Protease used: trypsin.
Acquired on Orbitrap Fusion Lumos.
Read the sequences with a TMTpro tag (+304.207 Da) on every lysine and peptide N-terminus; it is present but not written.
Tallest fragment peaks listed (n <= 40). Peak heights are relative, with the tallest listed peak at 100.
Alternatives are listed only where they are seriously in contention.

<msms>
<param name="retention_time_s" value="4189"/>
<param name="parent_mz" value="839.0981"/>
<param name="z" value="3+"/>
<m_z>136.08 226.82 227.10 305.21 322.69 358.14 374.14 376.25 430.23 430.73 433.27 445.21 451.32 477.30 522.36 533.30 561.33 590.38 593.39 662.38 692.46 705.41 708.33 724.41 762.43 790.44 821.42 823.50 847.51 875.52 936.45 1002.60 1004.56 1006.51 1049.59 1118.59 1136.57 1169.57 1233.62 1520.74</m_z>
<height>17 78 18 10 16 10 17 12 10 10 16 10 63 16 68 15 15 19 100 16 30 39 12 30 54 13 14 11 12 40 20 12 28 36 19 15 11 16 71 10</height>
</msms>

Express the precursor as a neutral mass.
Computed: 2514.272 Da. Method: (m/z − 1.00728) × 3.

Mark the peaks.
y6: 708.33
y7 +I: 821.42
y8 +D: 936.45
y10 +SI: 1136.57
y11 +P: 1233.62
b1 +Q: 433.27
b2 +Q: 561.33
b3 +T: 662.38
b4 +Q: 790.44
b6 +SE: 1006.51
b7 +Y: 1169.57
imm. Y: 136.08
whole tag: 305.21

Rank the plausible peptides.
QQTQSEYLPSIDINAQYGR
Reliability: confident, 99%
Looks chimeric with: ATIDGLENMNSPEM[Oxidation]VAAK (3+, m/z 839.11): y1 451.32, b2 477.30, y2 522.36, b3 590.38, y3 593.39, y4 692.46, b4 705.41, b5 762.43, b7 1004.56, b8 1118.59